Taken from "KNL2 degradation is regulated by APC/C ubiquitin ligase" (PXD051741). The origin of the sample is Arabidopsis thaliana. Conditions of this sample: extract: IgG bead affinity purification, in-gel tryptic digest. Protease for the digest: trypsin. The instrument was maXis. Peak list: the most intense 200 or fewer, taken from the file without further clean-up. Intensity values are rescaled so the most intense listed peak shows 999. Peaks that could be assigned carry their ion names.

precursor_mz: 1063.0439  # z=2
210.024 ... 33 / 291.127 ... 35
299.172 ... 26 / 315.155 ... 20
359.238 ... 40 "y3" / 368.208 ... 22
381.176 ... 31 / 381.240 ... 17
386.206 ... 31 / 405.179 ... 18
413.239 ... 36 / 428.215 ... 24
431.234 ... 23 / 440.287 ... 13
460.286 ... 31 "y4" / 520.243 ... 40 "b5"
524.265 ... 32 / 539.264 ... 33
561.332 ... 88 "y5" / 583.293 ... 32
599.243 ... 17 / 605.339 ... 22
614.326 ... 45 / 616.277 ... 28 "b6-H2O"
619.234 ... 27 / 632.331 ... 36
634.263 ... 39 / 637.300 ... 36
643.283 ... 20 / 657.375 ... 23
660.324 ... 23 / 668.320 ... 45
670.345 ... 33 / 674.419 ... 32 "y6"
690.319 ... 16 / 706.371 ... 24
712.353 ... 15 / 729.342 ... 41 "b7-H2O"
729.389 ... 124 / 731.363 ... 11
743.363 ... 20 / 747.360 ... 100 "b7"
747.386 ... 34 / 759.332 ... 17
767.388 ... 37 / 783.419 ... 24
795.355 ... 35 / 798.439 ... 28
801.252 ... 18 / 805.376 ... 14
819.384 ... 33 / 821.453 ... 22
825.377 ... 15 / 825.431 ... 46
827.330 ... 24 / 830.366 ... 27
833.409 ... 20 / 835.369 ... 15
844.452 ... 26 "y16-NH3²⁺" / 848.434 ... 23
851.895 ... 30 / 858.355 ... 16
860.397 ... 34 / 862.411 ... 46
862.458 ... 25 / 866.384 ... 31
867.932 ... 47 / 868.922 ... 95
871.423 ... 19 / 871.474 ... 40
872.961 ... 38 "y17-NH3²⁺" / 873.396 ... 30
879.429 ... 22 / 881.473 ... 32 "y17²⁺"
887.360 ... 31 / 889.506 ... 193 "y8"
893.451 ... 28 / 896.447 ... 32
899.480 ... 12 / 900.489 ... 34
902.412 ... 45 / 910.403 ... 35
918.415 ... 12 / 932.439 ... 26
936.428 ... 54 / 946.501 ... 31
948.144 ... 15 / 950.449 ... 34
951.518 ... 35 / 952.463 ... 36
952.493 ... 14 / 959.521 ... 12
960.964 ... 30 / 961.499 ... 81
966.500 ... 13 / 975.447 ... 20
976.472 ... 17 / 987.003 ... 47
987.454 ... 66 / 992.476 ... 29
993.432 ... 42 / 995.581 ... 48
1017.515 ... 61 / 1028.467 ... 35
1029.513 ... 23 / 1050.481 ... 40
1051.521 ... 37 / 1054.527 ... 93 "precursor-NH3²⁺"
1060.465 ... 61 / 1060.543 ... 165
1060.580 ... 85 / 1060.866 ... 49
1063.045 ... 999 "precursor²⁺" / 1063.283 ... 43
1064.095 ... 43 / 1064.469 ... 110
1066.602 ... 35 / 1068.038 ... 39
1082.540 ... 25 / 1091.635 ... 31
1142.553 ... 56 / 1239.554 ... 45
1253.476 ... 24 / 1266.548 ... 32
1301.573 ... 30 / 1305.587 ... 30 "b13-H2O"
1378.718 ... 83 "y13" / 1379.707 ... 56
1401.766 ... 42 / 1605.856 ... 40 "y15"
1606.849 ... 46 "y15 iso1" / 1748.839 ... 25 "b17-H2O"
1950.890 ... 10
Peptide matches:
  SFEGVNLSDSSISQLTTALR	fairly high, 90%
Molecular formula: C90H149N25O34
Error: +1.6 ppm